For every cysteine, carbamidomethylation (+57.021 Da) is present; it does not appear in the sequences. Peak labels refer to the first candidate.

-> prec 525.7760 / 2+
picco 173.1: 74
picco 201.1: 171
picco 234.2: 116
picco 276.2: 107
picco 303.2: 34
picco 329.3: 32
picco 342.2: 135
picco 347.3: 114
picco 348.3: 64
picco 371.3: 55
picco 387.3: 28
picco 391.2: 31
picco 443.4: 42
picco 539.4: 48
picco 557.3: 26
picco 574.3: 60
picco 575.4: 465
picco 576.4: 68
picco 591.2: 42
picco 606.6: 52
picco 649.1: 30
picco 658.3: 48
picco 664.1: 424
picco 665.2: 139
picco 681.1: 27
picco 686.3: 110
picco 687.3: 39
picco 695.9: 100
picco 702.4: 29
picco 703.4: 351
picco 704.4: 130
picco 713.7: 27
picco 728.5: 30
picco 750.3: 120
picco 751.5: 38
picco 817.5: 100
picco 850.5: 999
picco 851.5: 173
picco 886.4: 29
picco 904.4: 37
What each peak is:
234.2	y2 +SK
347.3	y3 +I
575.4	y5 +DI
703.4	y6 +Q
850.5	y7 +F
201.1	b2 +AE
591.2	b5 +FQD
704.4	b6 +I
817.5	b7 +I
904.4	b8 +S
329.3	y3-H2O
443.4	y4-NH3
557.3	y5-H2O
574.3	b5-NH3
686.3	b6-H2O
886.4	b8-H2O
173.1	a2
576.4	y5 isotope
851.5	y7 isotope
Proposed peptides:
  AEFQDIISK	firm, 99%
Formula: C47H75N11O16 | Monoisotopic mass: 1049.5393 Da | Matched intensity: 66% | Stretches of unproven order: A1-E2

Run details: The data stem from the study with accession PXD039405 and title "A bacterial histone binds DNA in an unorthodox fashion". Recorded for this sample: organism: Bdellovibrio bacteriovorus; material: cells; extract: sucrose gradient top fraction (soluble cytosolic proteins); method: LTQ Orbitrap Velos, CID, 120 min stepped gradient. Protein cleavage by trypsin. Note that fragmentation was by CID. Low-resolution MS/MS; allow 0.5 m/z on fragment masses.